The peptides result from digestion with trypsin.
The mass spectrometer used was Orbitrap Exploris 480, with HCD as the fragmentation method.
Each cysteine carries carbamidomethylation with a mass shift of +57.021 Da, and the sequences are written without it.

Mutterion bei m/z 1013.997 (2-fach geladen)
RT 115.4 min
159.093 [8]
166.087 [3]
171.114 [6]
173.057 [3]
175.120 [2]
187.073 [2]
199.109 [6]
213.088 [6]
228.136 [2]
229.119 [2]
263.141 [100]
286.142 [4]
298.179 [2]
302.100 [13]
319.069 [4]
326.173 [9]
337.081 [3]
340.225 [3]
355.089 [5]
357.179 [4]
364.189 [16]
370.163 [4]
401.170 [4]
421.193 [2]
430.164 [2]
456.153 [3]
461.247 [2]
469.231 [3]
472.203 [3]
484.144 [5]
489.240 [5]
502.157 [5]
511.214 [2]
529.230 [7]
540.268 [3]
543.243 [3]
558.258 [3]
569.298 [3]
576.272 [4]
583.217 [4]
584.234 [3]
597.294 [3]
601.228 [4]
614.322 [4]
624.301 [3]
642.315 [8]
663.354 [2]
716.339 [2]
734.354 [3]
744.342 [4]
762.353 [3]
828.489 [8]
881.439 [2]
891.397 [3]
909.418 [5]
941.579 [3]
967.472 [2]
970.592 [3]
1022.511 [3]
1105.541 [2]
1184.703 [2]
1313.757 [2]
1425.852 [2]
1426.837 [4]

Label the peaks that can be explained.
- y(1), 166.087
- y(2), 263.141
- y(3), 364.189
- b(2), 173.057
- b(3), 302.100
- b(4), 401.170
- b(5), 472.203
- b(6), 529.230
- b(7), 642.315
- b(10), 967.472
- b(6)-18, 511.214
- b(7)-18, 624.301
- a(7), 614.322
- VA internal, 171.114
- GE internal, 187.073
- TP internal, 199.109
- PD internal, 213.088
- VAG internal, 228.136
- EV internal, 229.119
- GEV internal, 286.142
- LPD internal, 326.173
- GEVA internal, 357.179
- SWF internal, 421.193
- PDIY internal, 489.240
- PDIYS internal, 576.272
- PDIYSW internal, 762.353
- imm(W), 159.093

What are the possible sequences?
DGEVAGLPDIYSWFITPF - 99%

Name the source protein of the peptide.
Low molecular mass lipoprotein PBMHPC-23 (P09338), residues 247 to 264 (other genes whose proteins hold it: 3).